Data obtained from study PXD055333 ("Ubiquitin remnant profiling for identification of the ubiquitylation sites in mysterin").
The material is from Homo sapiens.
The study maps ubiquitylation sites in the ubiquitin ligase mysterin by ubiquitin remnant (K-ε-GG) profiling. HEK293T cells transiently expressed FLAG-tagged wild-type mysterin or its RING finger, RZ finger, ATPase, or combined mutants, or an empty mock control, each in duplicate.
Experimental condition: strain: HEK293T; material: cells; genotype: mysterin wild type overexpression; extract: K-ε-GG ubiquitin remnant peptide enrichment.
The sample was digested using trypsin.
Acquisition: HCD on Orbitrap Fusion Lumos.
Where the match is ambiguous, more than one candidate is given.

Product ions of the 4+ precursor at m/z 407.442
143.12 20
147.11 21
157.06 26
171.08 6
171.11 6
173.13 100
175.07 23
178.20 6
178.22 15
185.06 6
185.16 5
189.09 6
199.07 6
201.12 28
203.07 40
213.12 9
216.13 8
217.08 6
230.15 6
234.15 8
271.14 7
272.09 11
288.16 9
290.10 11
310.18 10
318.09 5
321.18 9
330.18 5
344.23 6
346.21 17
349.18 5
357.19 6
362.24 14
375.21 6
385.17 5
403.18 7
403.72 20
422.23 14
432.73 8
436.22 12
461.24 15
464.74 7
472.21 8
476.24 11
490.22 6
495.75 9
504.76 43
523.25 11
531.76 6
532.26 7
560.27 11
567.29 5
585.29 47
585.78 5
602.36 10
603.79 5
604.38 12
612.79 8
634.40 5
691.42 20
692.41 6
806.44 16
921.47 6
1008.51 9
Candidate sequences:
- SLSDSESDDSK[+114.0429]SKK, 98%
Molecular formula: C63H107N19O31
Theoretical neutral mass: 1625.7380 Da
Share of listed intensity explained: 63%
Bond coverage: 11 of 13
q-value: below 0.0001
Protein match: Chromobox protein homolog 3 (CBX3, Q13185)
Order taken from the database: S1-L2, S12-K13
Fragment ions: y1 at 147.11 | y3 at 362.24 | y4 at 604.38 | y5 at 691.42 | y5(2+) at 346.21 | y6 at 806.44 | y6(2+) at 403.72 | y7 at 921.47 | y7(2+) at 461.24 | y8 at 1008.51 | y8(2+) at 504.76 | y10(2+) at 612.79 | b2 at 201.12 | b3 at 288.16 | b4 at 403.18 | b5 at 490.22 | y3-18 at 344.23 | y8-18(2+) at 495.75 | y9-18(2+) at 560.27 | y10-18(2+) at 603.79 | b4-18 at 385.17 | b5-18 at 472.21 | a2 at 173.13 | SD-28 internal at 175.07 | SD-18 internal at 185.06 | SE-28 internal at 189.09 | SE-18 internal at 199.07 | SD internal at 203.07 | SK internal at 216.13 | SE internal at 217.08 | SDS-18 internal at 272.09 | SDS internal at 290.10 | SDD internal at 318.09